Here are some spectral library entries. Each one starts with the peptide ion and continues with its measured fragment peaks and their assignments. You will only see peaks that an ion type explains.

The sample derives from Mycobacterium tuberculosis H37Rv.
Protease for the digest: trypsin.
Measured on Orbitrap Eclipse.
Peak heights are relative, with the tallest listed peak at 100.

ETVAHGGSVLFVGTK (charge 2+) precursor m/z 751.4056
```
110.07   23% <H immonium>
120.08   21% <F immonium>
129.10   16% <y1-H2O>
130.09   12% <y1-NH3>
147.11   18% <y1>
209.10   12% <internal AH>
213.09   16% <b2-H2O>
231.10   12% <b2>
248.16   17% <y2>
305.18   50% <y3>
312.16   31% <b3-H2O>
404.25   35% <y4>
510.27   23% <a5>
520.25   14% <b5-H2O>
538.26   21% <b5>
542.31   12% <y11-H2O²⁺>
586.83   17% <y12²⁺>
587.33   21% <y12²⁺ iso1>
595.28   11% <b6>
636.36   13% <y13²⁺>
664.40   12% <y6>
686.88   10% <y14²⁺>
739.34   11% <b8>
742.40   57% <precursor-H2O²⁺>
742.90   78% <precursor-H2O²⁺ iso1>
820.39   15% <b9-H2O>
838.41   11% <b9>
907.53   23% <y9>
933.48   15% <b10-H2O>
951.49   30% <b10>
964.55   100% <y10>
1080.55   10% <b11-H2O>
1098.56   23% <b11>
1101.60   49% <y11>
1172.64   20% <y12>
1197.62   13% <b12>
```
Probability: 0.99

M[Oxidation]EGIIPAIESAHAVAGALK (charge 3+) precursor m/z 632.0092
```
110.07   13% <H immonium>
129.10   22% <y1-H2O>
147.11   15% <y1>
249.09   27% <a2>
259.08   12% <b2-H2O>
277.09   35% <b2>
282.18   19% <internal IPA>
334.11   49% <b3>
383.73   10% <y8²⁺>
388.26   9% <y4>
419.20   29% <a4>
447.19   33% <b4>
459.29   13% <y5>
583.83   18% <y12²⁺>
619.35   10% <y13²⁺>
629.40   19% <y7>
667.88   100% <y14²⁺>
724.42   25% <y15²⁺>
766.46   26% <y8>
924.53   25% <y10>
1053.57   31% <y11>
1166.66   18% <y12>
1237.69   15% <y13>
1334.75   26% <y14>
```
Probability: 0.99

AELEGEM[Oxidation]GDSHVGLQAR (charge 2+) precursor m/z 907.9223
```
173.09   11% <a2>
175.12   22% <y1>
201.09   47% <b2>
243.13   15% <internal EL>
246.16   14% <y2>
314.17   23% <b3>
374.22   29% <y3>
487.31   9% <y4>
500.24   8% <b5>
544.32   100% <y5>
561.79   16% <y11-CH4SO²⁺>
593.79   11% <y11²⁺>
643.39   39% <y6>
654.82   36% <y13-CH4SO²⁺>
686.82   37% <y13²⁺>
719.34   21% <y14-CH4SO²⁺>
742.32   9% <y14-H2O²⁺>
751.34   21% <y14²⁺>
775.88   18% <y15-CH4SO²⁺>
780.45   27% <y7>
807.89   21% <y15²⁺>
808.38   30% <y15²⁺ iso1>
867.48   66% <y8>
875.92   49% <precursor-CH4SO²⁺>
898.92   12% <precursor-H2O²⁺>
982.50   11% <y9>
1039.53   62% <y10>
1122.57   31% <y11-CH4SO>
1144.46   9% <a11>
1172.45   10% <b11>
1186.56   28% <y11>
1308.63   25% <y13-CH4SO>
1372.63   25% <y13>
```
Probability: 0.99